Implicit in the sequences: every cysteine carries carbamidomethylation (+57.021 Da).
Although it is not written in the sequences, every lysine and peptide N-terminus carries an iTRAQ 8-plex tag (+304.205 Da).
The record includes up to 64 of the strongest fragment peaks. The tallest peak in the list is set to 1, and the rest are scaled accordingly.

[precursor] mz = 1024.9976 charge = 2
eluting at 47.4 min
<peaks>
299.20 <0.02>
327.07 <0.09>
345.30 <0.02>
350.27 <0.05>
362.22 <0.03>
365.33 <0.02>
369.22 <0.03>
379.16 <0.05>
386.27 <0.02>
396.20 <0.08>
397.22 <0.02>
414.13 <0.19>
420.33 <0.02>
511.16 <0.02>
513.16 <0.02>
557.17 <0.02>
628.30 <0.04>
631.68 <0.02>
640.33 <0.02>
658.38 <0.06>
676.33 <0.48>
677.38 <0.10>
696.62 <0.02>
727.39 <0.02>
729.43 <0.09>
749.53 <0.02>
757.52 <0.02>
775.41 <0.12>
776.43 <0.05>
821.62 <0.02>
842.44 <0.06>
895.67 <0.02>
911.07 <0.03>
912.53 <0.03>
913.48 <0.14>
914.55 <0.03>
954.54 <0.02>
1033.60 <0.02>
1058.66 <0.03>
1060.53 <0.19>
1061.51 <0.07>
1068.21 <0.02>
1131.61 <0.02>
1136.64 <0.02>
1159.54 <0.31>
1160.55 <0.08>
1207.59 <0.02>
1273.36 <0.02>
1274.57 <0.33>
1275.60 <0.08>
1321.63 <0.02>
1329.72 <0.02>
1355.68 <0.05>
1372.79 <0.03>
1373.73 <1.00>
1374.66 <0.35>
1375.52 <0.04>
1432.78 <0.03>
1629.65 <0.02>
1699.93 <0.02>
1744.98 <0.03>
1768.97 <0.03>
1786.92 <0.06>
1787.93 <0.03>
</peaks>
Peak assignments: 350.27 -> y3 | 676.33 -> y6 | 775.41 -> y7 | 1136.64 -> y10 | 1207.59 -> y11 | 1629.65 -> y15 | 420.33 -> b1 | 729.43 -> b4 | 842.44 -> b5 | 913.48 -> b6 | 1060.53 -> b7 | 1159.54 -> b8 | 1274.57 -> b9 | 1373.73 -> b10 | 1699.93 -> b13 | 1786.92 -> b14 | 658.38 -> y6-H2O | 1355.68 -> b10-H2O | 1768.97 -> b14-H2O | 677.38 -> y6 13C | 776.43 -> y7 13C | 914.55 -> b6 13C | 1061.51 -> b7 13C | 1160.55 -> b8 13C | 1275.60 -> b9 13C | 1374.66 -> b10 13C | 1787.93 -> b14 13C
Leading candidate: DHGDLAFVDVPNDSPF (99%)
Formula: C85[13C]7H133N22[15N]O30
Monoisotopic mass: 2047.9794 Da
Bonds covered: 10 of 15
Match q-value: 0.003
Precursor neutral mass: 2047.981 Da
Termini: one end was not made by the enzyme

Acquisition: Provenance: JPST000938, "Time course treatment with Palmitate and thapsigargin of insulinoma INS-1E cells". The sample was prepared from Rattus rattus. Sample details: material: INS-1E insulinoma cells; strain: INS-1E. Digestion: trypsin. Acquired on LTQ Orbitrap Velos with CID. Fragment m/z values are accurate only to about 0.5.